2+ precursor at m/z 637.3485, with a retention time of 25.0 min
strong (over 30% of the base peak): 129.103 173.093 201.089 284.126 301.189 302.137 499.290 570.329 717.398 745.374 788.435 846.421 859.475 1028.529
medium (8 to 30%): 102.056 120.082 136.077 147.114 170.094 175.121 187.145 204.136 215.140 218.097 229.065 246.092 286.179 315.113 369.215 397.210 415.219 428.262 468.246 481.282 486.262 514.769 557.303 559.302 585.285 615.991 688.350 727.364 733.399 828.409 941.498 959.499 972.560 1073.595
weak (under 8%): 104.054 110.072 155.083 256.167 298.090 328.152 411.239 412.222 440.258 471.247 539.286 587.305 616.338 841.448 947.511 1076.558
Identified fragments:
147.114  y1
204.136  y2
301.189  y3
499.290  y5
570.329  y6
717.398  y7
788.435  y8
859.475  y9
972.560  y10
1073.595  y11
201.089  b2
302.137  b3
415.219  b4
486.262  b5
557.303  b6
129.103  y1-H2O
481.282  y5-H2O
284.126  b3-H2O
397.210  b4-H2O
468.246  b5-H2O
539.286  b6-H2O
173.093  a2
155.083  internal PG
187.145  internal TL-CO
215.140  internal TL
256.167  internal LAA
286.179  internal TLA
102.056  immonium E
120.082  immonium F
Best hit: AETLAAFAPTPGK
Confidence: 0.99
PTMs: none
Calculated mass: 1272.6714 Da
Mass error: +8.7 ppm
Backbone bonds with an ion: 10 of 12
Residues whose order the peaks leave open: A1-E2, P9-T10

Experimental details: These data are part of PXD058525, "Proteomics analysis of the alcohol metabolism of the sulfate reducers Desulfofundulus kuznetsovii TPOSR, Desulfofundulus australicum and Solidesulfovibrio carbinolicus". Digest: trypsin. Fragmentation was carried out by HCD, with Orbitrap Exploris 480 as the instrument.